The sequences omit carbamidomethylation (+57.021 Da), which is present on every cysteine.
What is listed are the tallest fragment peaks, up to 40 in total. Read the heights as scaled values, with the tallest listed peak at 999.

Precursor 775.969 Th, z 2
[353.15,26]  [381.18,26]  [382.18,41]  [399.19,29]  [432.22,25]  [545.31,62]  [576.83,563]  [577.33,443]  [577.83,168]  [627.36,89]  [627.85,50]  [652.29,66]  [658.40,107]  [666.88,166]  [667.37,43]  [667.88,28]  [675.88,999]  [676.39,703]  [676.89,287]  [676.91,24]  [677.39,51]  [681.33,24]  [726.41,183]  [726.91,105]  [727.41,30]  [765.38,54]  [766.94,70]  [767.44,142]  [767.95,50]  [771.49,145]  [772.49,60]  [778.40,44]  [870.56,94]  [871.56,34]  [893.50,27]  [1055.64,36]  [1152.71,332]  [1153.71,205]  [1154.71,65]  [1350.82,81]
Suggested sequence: VTPTPGQVLILLSGR [very strong]
Modifications: none | Monoisotopic mass: 1549.9192 Da | Explained intensity: 59% | Cleavages seen: 10 of 14 | Source protein: 60S large subunit ribosomal protein eL6 (A0A7L5NZW5) | Residues the ladder does not order: G6-Q7, L12-R15
Peaks accounted for:
432.22: y(4)
545.31: y(5) +L
658.40: y(6) +I
771.49: y(7) +L
870.56: y(8) +V
1055.64: y(10) +GQ
1152.71: y(11) +P
576.83: y(11)++
627.36: y(12)++ +T
1350.82: y(13) +P
675.88: y(13)++
726.41: y(14)++ +T
399.19: b(4)
681.33: b(7) +PGQ
893.50: b(9) +VL
666.88: y(13)-H2O++
381.18: b(4)-H2O
382.18: b(4)-NH3
766.94: p-H2O++
772.49: y(7) iso1
871.56: y(8) iso1
1153.71: y(11) iso1

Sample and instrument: The biological source of the sample is Euglena gracilis. Recorded for this sample: strain: NIES-48; material: cells; treatment: aerobic; medium: nitrogen-free modified Cramer-Myers medium pH 3.5; extract: K-epsilon-GG ubiquitin remnant peptide enrichment; method: timsTOF HT, 60 min gradient, DDA. The proteins underwent trypsin digestion. Low-resolution MS/MS; allow 0.5 m/z on fragment masses.